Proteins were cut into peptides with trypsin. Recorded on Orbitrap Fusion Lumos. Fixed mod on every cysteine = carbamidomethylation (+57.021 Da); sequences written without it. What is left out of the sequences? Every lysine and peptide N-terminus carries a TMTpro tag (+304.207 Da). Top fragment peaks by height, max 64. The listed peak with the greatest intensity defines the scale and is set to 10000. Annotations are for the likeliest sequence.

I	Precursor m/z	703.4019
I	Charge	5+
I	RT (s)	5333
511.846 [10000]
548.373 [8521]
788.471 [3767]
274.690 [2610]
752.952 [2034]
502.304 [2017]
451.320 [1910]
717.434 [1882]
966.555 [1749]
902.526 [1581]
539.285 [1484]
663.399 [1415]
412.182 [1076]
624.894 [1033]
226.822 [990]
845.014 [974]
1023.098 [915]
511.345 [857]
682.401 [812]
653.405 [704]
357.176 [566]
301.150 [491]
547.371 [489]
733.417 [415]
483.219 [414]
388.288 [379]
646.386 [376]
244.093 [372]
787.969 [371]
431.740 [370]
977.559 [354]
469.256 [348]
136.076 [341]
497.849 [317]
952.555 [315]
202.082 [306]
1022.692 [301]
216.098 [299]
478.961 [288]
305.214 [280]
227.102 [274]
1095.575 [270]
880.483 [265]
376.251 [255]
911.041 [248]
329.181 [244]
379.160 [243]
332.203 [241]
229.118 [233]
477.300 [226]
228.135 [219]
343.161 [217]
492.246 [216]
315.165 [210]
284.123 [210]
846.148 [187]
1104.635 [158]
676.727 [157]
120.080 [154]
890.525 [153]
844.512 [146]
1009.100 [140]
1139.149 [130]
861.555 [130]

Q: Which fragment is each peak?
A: 451.320 y1, 548.373 y2, 274.690 y2++, 663.399 y3, 332.203 y3++, 890.525 y5, 977.559 y6, 376.251 b1, 477.300 b2, 1022.692 b4, 511.846 b4++, 624.894 b6++, 653.405 b7++, 717.434 b8++, 752.952 b9++, 788.471 b10++, 845.014 b11++, 902.526 b12++, 966.555 b13++, 1023.098 b14++, 1104.635 b15++, 1139.149 b16-H2O++, 202.082 internal SN, 216.098 internal SQ, 227.102 internal PE, 228.135 internal NL, 229.118 internal LD, 244.093 internal DQ, 284.123 internal PEG, 315.165 internal LSN, 329.181 internal SQL, 343.161 internal NLD, 357.176 internal LDQ, 379.160 internal YSQ, 412.182 internal PEGQ, 483.219 internal PEGQA, 492.246 internal QLYS, 136.076 immonium Y, 305.214 intact tag

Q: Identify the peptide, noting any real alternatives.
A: {"ATLKPEGQAALDQLYSQLSNLDPK": "99%"}

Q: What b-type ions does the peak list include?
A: b1, b2, b4, b6, b7, b8, b9, b10, b11, b12, b13, b14 and b15.